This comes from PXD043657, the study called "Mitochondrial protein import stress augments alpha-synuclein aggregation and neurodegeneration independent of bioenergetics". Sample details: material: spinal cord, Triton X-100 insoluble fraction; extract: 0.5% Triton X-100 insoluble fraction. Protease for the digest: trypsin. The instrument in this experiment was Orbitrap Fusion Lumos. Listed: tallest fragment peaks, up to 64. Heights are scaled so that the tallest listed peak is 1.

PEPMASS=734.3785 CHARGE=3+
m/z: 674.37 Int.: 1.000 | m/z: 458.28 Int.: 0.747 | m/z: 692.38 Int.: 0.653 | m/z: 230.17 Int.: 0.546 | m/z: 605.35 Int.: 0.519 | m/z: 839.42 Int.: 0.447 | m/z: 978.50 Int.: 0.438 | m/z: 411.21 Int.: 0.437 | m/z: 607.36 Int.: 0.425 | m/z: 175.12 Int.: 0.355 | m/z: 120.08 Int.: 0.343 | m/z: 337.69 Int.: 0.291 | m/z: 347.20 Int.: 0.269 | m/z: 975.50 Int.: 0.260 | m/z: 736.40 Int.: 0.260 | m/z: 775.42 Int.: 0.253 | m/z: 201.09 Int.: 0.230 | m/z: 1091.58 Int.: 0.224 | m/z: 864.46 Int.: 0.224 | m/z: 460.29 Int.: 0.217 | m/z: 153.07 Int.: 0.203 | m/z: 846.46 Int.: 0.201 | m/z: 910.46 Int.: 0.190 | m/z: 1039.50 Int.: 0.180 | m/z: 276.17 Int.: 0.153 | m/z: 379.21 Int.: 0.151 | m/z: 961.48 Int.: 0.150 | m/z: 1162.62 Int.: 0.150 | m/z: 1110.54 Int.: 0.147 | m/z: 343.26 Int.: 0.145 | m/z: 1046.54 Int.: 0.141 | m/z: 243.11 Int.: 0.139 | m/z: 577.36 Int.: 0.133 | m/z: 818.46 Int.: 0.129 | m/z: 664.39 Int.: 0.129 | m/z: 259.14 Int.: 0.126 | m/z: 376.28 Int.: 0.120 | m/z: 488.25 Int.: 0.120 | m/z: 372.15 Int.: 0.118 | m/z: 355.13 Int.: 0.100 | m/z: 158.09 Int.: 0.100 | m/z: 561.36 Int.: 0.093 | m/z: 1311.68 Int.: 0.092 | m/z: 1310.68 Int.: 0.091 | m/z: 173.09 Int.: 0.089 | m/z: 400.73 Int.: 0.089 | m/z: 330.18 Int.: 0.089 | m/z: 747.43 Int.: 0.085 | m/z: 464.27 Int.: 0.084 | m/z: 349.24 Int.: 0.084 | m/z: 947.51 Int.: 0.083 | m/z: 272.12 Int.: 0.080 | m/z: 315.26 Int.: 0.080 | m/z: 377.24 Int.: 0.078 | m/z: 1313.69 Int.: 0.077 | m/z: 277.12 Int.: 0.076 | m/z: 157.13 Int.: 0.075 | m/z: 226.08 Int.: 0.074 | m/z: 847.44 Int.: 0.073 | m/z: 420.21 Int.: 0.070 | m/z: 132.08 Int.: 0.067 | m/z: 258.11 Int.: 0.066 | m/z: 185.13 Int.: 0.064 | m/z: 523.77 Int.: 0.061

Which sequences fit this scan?
1) [TMT6plex]-LDFSM[Oxidation]AEALNQEFLATR, 99%

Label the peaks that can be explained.
| m/z | ion |
|---|---|
| 175.12 | y1 |
| 276.17 | y2 |
| 347.20 | y3 |
| 460.29 | y4 |
| 607.36 | y5 |
| 736.40 | y6 |
| 864.46 | y7 |
| 978.50 | y8 |
| 1091.58 | y9 |
| 1162.62 | y10 |
| 343.26 | b1 |
| 458.28 | b2 |
| 605.35 | b3 |
| 692.38 | b4 |
| 839.42 | b5 |
| 910.46 | b6 |
| 1039.50 | b7 |
| 1110.54 | b8 |
| 158.09 | y1-NH3 |
| 259.14 | y2-NH3 |
| 330.18 | y3-NH3 |
| 846.46 | y7-H2O |
| 847.44 | y7-NH3 |
| 961.48 | y8-NH3 |
| 674.37 | b4-H2O |
| 775.42 | b5-CH4SO |
| 975.50 | b7-CH4SO |
| 1046.54 | b8-CH4SO |
| 315.26 | a1 |
| 577.36 | a3 |
| 664.39 | a4 |
| 157.13 | internal AL-CO |
| 173.09 | internal AT |
| 185.13 | internal AL |
| 201.09 | internal AE |
| 243.11 | internal NQ |
| 258.11 | internal QE |
| 272.12 | internal AEA |
| 277.12 | internal EF |
| 372.15 | internal NQE |
| 120.08 | F immonium |
| 230.17 | tag ion |